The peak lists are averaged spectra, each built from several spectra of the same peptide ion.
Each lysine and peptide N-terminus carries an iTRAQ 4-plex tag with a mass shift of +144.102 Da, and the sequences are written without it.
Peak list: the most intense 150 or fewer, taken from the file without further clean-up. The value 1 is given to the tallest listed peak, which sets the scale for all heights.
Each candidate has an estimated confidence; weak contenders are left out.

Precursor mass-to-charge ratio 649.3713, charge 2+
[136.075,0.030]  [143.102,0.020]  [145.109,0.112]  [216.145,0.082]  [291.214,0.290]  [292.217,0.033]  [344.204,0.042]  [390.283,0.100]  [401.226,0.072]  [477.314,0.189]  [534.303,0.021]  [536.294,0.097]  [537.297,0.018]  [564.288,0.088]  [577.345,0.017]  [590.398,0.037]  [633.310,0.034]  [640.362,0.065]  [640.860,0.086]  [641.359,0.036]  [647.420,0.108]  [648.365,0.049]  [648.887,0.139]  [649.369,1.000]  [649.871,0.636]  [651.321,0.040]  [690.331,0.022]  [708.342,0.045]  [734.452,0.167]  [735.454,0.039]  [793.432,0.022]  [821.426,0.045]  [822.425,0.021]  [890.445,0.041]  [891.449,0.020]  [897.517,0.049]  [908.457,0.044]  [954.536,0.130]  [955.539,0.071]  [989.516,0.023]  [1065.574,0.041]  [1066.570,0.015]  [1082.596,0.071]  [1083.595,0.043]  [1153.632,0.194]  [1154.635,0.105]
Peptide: AQGYSGLSVK (99%)
Formula: C52[13C]6H96N14[15N]2O17
Calculated mass: 1296.7281 Da
Share of listed intensity explained: 88%
Matched peaks:
136.08: imm(Y)
145.11: tag ion
216.15: b1
291.21: y1
292.22: y1+i
344.20: b2
390.28: y2
401.23: b3
477.31: y3
536.29: a4
537.30: a4+i
564.29: b4
590.40: y4
633.31: b5-H2O
640.36: prec-H2O(2+)
640.86: prec-NH3(2+)
641.36: prec-NH3(2+)+i
647.42: y5
649.37: prec(2+)
649.87: prec(2+)+i
651.32: b5
690.33: b6-H2O
708.34: b6
734.45: y6
735.45: y6+i
793.43: a7
821.43: b7
822.43: b7+i
890.45: b8-H2O
891.45: b8-H2O+i
897.52: y7
908.46: b8
954.54: y8
955.54: y8+i
989.52: b9-H2O
1065.57: y9-NH3
1066.57: y9-NH3+i
1082.60: y9
1083.60: y9+i

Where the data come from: Biological source: Plasmodium falciparum. Fragmentation type: HCD.